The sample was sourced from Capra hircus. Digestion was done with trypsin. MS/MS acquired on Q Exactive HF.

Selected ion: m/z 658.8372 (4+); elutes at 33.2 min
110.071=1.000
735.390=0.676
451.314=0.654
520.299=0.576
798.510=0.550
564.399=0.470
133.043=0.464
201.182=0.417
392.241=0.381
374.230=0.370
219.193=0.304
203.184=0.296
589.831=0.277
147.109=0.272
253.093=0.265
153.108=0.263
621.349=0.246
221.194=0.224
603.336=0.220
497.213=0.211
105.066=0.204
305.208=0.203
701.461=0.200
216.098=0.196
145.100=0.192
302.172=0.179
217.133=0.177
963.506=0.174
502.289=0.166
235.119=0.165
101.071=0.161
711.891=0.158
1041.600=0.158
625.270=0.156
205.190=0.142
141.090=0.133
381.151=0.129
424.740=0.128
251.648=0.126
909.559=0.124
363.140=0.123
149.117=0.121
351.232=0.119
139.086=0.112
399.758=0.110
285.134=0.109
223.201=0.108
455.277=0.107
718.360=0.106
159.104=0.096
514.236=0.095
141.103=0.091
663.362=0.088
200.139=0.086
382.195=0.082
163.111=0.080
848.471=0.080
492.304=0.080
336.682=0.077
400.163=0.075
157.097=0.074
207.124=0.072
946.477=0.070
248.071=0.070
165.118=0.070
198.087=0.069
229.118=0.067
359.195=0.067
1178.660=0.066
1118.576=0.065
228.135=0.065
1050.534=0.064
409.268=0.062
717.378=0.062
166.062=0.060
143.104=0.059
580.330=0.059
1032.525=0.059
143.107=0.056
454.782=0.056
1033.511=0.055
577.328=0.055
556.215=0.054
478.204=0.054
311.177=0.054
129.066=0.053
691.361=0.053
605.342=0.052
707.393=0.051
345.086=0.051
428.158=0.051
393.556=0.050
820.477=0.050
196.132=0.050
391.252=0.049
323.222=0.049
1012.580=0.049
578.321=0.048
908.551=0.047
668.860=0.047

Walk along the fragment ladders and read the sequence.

Precursor m/z = 658.8372, charge = 4+, neutral mass = 2631.320 Da.

y series, read from the C-terminus, starting from water plus a proton (19.018):
y1 451.314: +432.296 = K(+304.21)
y2 564.399: +113.085 = L/I
y3 701.461: +137.062 = H
y4 798.510: +97.049 = P
y6 1041.600: +243.090 = a gap that may be D + Q, or E + N, or G + W (this step gives no order)
y7 1178.660: +137.060 = H
Beyond the last y ion, up to the whole peptide (MH+): 1453.67 = residues left unassigned

b-ion ladder, read starting at the N-terminus, from a single proton (1.007):
b1 392.241: +391.234 = S with the terminal +304.21
b2 520.299: +128.058 = Q
b3 621.349: +101.050 = T
b4 735.390: +114.041 = N
b5 848.471: +113.081 = L/I
b6 963.506: +115.035 = D
b7 1050.534: +87.028 = S

From b 1050.534, y 1178.660 and the neutral mass: 404.14 = residues left unassigned

Combined: [iTRAQ8plex]-SQTNLDS{404.14}H{243.090}PHLK[iTRAQ8plex]. These steps give only the mass of each gap. Read L as L or I.

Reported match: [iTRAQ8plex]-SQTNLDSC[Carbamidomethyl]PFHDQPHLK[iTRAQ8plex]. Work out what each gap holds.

404.14 Da is C[Carbamidomethyl]PF, whose residues add up to 404.152.
243.090 Da is DQ, whose residues add up to 243.086.
Calculated mass 2631.332 Da; observed 2631.320 Da.

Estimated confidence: very high
Ion assignments: 110.071 -> imm H | 735.390 -> b4 | 451.314 -> y1 | 520.299 -> b2 | 798.510 -> y4 | 564.399 -> y2 | 133.043 -> imm C(cam) | 392.241 -> b1 | 589.831 -> y7²⁺ | 253.093 -> int. HD | 621.349 -> b3 | 603.336 -> b3-H2O | 497.213 -> int. PFHD | 305.208 -> whole tag | 701.461 -> y3 | 216.098 -> int. TN | 963.506 -> b6 | 502.289 -> b2-H2O | 235.119 -> int. PH | 101.071 -> imm Q | 711.891 -> y9²⁺ | 1041.600 -> y6 | 625.270 -> int. PFHDQ | 381.151 -> int. HDQ | 351.232 -> y3²⁺ | 399.758 -> y4²⁺ | 285.134 -> int. FH | 455.277 -> y5-NH3²⁺ | 718.360 -> b4-NH3 | 663.362 -> y8²⁺ | 200.139 -> int. NL-CO | 848.471 -> b5 | 492.304 -> a2 | 400.163 -> int. FHD | 207.124 -> int. PH-CO | 946.477 -> b6-NH3 | 248.071 -> int. SC[Carbamidomethyl] | 198.087 -> int. TN-H2O | 229.118 -> int. LD | 1178.660 -> y7 | 228.135 -> int. NL | 1050.534 -> b7 | 717.378 -> b4-H2O | 1032.525 -> b7-H2O | 1033.511 -> b7-NH3 | 478.204 -> int. HDQP | 707.393 -> a4 | 393.556 -> y7³⁺ | 820.477 -> a5